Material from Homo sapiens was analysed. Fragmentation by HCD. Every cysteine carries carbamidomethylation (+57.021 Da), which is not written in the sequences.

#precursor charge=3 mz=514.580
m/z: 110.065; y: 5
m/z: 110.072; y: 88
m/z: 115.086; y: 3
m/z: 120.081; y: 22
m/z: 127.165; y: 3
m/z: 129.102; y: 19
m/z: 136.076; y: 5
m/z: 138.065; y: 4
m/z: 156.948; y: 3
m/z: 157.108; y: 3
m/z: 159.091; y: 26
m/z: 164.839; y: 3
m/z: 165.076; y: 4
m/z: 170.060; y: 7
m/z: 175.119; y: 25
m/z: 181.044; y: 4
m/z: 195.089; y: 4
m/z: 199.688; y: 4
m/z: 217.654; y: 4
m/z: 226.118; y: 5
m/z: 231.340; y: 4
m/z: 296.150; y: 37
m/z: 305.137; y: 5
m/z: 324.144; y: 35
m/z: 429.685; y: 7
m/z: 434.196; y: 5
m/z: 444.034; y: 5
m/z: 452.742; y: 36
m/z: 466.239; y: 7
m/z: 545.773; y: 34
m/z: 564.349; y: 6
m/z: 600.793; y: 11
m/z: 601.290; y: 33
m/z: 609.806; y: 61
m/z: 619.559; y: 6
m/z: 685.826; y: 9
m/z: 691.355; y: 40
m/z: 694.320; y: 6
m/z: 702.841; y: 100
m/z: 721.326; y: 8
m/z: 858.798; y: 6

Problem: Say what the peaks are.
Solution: 110.072 (immonium H) | 136.076 (immonium Y) | 157.108 (y1-H2O) | 159.091 (immonium W) | 175.119 (y1) | 226.118 (internal-PQ) | 296.150 (a2) | 324.144 (b2) | 434.196 (b3-H2O) | 452.742 (y7++) | 466.239 (y3) | 545.773 (y9++) | 600.793 (y10-H2O++) | 601.290 (y10-NH3++) | 609.806 (y10++) | 691.355 (y5) | 694.320 (y11-NH3++) | 702.841 (y11++)

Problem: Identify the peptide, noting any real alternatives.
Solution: HWQGEGRPQYQR
P(correct): 0.90

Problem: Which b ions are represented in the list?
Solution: b2.

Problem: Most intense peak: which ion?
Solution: You are looking at y11++ at m/z 702.841, which corresponds to the last 11 residues (WQGEGRPQYQR), charge 2+.